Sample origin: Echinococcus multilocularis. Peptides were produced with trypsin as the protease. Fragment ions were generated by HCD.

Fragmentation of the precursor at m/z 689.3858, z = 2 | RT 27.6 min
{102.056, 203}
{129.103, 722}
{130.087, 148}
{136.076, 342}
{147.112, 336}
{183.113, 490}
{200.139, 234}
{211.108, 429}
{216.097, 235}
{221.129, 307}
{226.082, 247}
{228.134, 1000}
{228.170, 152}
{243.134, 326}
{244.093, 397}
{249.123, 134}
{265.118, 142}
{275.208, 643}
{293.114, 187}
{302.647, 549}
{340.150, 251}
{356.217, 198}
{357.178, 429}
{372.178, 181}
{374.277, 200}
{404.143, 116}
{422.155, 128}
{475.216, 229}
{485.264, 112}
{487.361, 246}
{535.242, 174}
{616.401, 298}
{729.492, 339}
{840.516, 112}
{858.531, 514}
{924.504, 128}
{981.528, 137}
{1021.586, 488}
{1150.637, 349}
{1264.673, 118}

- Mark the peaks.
  * 147.112 = y1
* 275.208 = y2
* 374.277 = y3
* 487.361 = y4
* 616.401 = y5
* 729.492 = y6
* 858.531 = y7
* 1021.586 = y8
* 1150.637 = y9
* 1264.673 = y10
* 228.134 = b2
* 357.178 = b3
* 129.103 = y1-H2O
* 130.087 = y1-NH3
* 840.516 = y7-H2O
* 211.108 = b2-NH3
* 340.150 = b3-NH3
* 200.139 = a2
* 216.097 = int(NE-CO)
* 226.082 = int(NE-H2O)
* 228.170 = int(VK)
* 243.134 = int(EI)
* 244.093 = int(NE)
* 265.118 = int(EY-CO)
* 293.114 = int(EY)
* 356.217 = int(IEL)
* 372.178 = int(EIE)
* 404.143 = int(EYE-H2O)
* 422.155 = int(EYE)
* 485.264 = int(EIEL)
* 535.242 = int(EYEI)
* 102.056 = Imm-E
* 136.076 = Imm-Y

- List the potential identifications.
  LNEYEIELVKK [99%]

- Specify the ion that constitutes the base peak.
  For m/z 228.134, the assignment is b2: the first 2 residues (LN), charge 1+.